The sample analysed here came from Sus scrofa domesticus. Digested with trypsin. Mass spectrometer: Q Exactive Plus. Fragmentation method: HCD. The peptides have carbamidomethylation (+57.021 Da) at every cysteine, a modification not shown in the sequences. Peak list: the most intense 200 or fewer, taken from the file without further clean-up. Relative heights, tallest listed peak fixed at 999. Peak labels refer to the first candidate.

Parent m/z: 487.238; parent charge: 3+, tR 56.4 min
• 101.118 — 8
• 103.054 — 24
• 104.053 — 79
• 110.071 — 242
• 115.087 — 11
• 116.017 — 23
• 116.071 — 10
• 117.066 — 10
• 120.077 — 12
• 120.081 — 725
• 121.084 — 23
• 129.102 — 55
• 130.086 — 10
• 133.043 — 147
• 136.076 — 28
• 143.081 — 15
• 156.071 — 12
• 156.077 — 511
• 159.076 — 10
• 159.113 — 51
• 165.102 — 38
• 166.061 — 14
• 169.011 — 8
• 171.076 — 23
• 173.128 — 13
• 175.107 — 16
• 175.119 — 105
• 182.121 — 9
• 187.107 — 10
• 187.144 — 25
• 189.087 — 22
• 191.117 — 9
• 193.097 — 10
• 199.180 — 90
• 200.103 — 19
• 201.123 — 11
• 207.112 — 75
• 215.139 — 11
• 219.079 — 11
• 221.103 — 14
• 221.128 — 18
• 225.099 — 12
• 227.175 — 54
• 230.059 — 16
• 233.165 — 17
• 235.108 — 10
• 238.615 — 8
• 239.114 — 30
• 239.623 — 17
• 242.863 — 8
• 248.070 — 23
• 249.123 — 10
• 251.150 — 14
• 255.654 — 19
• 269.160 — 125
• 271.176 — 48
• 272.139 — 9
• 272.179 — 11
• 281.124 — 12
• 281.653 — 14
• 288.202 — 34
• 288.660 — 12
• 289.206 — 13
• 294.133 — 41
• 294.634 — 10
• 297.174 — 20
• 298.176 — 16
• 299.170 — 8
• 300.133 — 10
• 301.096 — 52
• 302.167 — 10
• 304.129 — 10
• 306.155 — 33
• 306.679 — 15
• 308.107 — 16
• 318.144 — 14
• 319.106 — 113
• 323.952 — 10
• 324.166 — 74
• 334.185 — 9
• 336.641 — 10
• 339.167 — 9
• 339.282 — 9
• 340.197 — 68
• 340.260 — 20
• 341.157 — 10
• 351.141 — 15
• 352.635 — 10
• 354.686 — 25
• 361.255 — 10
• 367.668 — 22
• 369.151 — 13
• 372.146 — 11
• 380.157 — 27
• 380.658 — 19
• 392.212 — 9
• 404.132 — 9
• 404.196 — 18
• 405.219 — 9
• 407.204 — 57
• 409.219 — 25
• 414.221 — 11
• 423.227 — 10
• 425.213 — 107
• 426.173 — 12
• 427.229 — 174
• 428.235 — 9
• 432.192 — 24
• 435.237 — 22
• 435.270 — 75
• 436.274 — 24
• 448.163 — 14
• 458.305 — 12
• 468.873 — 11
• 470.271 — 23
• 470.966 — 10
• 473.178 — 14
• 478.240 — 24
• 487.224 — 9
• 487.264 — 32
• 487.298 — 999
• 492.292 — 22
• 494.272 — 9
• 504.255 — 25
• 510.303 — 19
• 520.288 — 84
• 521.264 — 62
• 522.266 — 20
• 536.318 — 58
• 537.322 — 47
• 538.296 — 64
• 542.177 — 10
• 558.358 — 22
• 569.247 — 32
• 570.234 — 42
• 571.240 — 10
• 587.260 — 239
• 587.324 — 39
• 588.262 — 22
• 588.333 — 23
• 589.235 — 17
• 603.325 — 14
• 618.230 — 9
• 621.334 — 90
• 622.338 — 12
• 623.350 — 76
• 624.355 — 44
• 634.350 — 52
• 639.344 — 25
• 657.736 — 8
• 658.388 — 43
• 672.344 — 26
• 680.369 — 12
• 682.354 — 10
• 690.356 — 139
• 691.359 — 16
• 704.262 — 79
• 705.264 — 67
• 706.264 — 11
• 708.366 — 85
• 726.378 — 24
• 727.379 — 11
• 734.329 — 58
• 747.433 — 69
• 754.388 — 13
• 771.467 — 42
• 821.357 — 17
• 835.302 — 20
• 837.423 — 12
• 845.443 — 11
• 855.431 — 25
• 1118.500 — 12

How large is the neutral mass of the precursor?
Using (m/z − 1.00728) × 3, the mass is 1458.692 Da.

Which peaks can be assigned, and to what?
mz,ion
156.077,y1
269.160,y2
340.197,y3
427.229,y4
587.260,y5
294.133,y5++
734.329,y6
367.668,y6++
821.357,y7
187.107,b2
324.166,b3
425.213,b4
538.296,b5
639.344,b6
726.378,b7
251.150,y2-H2O
409.219,y4-H2O
569.247,y5-H2O
306.155,b3-H2O
407.204,b4-H2O
520.288,b5-H2O
621.334,b6-H2O
708.366,b7-H2O
354.686,b7-H2O++
855.431,b8-H2O
159.113,a2
510.303,a5
159.076,int SA
171.076,int TS-H2O
187.144,int TL-CO
189.087,int TS
207.112,int SF-CO
215.139,int TL
221.103,int HT-H2O
230.059,int CS-H2O
235.108,int SF
239.114,int HT
248.070,int CS
301.096,int CSA-H2O
308.107,int FC
319.106,int CSA
432.192,int CSAL
110.071,imm(H)
120.081,imm(F)
133.043,imm(C(cam))
121.084,imm(F) iso1
294.634,y5++ iso1
428.235,y4 iso1
588.262,y5 iso1
622.338,b6-H2O iso1
727.379,b7 iso1

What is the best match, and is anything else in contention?
1. SVHTLTSFCSALH (99%)

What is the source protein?
Glutamate receptor (A0A480ECV5), residues 102 to 114 (not unique: other genes encoding it, 7).

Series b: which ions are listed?
b2, b3, b4, b5, b6 and b7.